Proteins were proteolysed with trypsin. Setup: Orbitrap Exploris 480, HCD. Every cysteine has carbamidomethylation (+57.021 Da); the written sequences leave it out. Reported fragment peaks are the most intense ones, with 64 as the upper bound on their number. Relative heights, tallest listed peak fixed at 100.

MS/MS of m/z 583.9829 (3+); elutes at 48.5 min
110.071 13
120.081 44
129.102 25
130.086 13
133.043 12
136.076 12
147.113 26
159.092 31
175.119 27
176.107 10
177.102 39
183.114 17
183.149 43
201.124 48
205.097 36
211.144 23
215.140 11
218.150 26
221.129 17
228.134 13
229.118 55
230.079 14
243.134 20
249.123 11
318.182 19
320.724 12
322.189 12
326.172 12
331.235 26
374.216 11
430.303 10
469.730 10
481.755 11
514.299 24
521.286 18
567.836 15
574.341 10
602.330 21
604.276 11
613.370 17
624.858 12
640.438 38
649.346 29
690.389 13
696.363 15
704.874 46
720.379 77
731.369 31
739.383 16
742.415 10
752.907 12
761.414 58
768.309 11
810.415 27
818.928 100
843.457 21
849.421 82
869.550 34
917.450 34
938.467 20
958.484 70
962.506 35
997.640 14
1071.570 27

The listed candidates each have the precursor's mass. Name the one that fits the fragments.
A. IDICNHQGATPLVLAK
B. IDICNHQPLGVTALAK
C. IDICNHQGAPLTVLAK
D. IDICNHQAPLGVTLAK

A

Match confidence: almost certain, 99%
Peak labels:
m/z 818.928: y15²⁺
m/z 761.414: y14²⁺
m/z 229.118: b2
m/z 201.124: a2
m/z 704.874: y13²⁺
m/z 640.438: y6
m/z 869.550: y9
m/z 810.415: y15-NH3²⁺
m/z 218.150: y2
m/z 331.235: y3
m/z 147.113: y1
m/z 129.102: y1-H2O
m/z 696.363: y13-NH3²⁺
m/z 567.836: y11²⁺
m/z 130.086: y1-NH3
m/z 110.071: imm. H
m/z 320.724: y6²⁺
m/z 752.907: y14-NH3²⁺
m/z 624.858: y12²⁺
m/z 133.043: imm. C(cam)
m/z 604.276: b11²⁺
m/z 430.303: y4